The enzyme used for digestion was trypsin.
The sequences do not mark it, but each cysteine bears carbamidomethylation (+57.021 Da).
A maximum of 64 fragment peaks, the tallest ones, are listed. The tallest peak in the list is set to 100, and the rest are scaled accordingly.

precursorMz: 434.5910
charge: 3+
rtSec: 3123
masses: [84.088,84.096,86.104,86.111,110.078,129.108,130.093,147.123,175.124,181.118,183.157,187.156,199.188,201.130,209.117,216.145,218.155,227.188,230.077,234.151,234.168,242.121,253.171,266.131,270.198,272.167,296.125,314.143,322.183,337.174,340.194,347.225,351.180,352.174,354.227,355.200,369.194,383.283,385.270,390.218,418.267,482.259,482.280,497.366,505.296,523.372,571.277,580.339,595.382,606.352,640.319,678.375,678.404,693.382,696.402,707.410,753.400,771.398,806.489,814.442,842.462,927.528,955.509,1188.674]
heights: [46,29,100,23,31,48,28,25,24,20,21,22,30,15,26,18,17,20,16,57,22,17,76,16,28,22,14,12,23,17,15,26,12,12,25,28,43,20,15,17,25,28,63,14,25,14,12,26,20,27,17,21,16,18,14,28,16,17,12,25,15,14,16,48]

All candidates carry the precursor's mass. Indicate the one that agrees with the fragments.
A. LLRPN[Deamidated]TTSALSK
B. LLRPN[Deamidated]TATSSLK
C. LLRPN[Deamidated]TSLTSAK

A, which is LLRPN[Deamidated]TTSALSK. b and y ions matched in the spectrum: 8 for A, 6 for B and 4 for C.

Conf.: fairly confident
Peak labels:
mz,ion
340.194,b6-NH3 2+
347.225,y3
383.283,b3
390.218,b7-H2O 2+
418.267,y4
505.296,y5
606.352,y6
678.404,b6-H2O
696.402,b6
927.528,a9
955.509,b9
1188.674,y11